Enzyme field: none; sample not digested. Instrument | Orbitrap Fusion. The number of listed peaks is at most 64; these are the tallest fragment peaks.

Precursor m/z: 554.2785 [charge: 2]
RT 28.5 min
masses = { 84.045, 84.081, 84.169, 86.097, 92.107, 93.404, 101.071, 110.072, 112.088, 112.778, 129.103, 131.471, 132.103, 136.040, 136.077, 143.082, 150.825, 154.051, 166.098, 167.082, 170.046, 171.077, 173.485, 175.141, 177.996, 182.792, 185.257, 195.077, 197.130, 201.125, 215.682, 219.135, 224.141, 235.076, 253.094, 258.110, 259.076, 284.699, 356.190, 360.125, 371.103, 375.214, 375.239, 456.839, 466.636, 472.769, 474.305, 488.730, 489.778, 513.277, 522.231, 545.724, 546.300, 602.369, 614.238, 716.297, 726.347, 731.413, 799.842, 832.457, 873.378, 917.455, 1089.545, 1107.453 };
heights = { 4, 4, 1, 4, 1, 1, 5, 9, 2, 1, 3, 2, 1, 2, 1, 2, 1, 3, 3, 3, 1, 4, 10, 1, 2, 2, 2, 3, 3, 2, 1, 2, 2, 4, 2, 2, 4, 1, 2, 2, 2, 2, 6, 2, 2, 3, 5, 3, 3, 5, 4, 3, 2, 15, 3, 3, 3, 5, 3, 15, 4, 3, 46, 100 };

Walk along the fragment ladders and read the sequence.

The precursor has m/z 554.2785 and charge 2+, which gives a neutral mass of 1106.542 Da.

y-ion series, C-terminus onward, starting at 19.018 (water plus a proton):
y1 132.103: +113.085 = L/I
y2 219.135: +87.032 = S
y3 375.239: +156.104 = R
y4 474.305: +99.066 = V
y5 602.369: +128.064 = Q
y6 731.413: +129.044 = E
y7 832.457: +101.044 = T
Going from the last y ion to the whole peptide (MH+): 275.09 = a gap consistent with M(+15.99) + Q

Sequence with mass gaps: <275.09>TEQVRSL. Any L could be I.

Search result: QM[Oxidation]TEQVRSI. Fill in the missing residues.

QM[Oxidation] accounts for the 275.09 gap (calc. 275.094).
Total: 1106.539 Da calculated, 1106.542 Da from the precursor.

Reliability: confident
Peak labels:
y1: 132.10
y2: 219.14
y3: 375.24
y4: 474.31
y5: 602.37
y6: 731.41
y7: 832.46
b8²⁺: 488.73
y2-H2O: 201.13
b2-NH3: 259.08
b3-NH3: 360.13
b6-NH3: 716.30
a1: 101.07
imm. E-H2O: 84.05
imm. L/I: 86.10
imm. R-NH3: 112.09